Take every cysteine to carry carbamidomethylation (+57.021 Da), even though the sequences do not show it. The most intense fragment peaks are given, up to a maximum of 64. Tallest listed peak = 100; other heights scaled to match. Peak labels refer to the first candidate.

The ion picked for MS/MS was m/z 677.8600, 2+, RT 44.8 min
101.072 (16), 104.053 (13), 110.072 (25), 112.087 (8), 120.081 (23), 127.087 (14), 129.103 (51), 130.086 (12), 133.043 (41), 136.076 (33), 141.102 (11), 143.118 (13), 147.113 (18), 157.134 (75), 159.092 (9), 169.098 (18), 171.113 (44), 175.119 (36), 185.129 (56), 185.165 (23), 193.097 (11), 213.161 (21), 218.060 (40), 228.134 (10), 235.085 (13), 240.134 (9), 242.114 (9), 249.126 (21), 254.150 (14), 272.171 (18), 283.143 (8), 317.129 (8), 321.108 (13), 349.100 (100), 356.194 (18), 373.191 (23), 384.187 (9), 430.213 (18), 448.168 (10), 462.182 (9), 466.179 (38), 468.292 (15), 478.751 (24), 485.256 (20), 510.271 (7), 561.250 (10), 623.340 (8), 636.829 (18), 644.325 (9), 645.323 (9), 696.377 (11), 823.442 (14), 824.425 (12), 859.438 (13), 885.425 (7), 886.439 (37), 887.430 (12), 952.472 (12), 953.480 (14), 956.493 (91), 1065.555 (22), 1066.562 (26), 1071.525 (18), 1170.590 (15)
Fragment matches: 175.119 is y1 +R, 272.171 is y2 +P, 468.292 is y4 +PV, 696.377 is y6 +NN, 859.438 is y7 +Y, 956.493 is y8 +P, 478.751 is y8++, 1071.525 is y9 +D, 1170.590 is y10 +V, 185.129 is b2 +AI, 887.430 is b8, 157.134 is a2, 112.087 is immonium R-NH3, 136.076 is immonium Y
Sequence: AIVDPYNNPVPR (confidence 0.99)
Error: +1.0 ppm | Source protein: Aquaporin-3 (AQP3, Q92482) | Protein positions: 177-188 | Taxon: Homo sapiens | Measured neutral mass: 1353.705 Da

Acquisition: Sample origin: Homo sapiens. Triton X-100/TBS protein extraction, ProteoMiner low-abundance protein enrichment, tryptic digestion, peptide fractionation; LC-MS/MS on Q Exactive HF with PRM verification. Experimental condition: material: liver tissue; method: LC-MS/MS, Q Exactive HF. Fragmentation = HCD.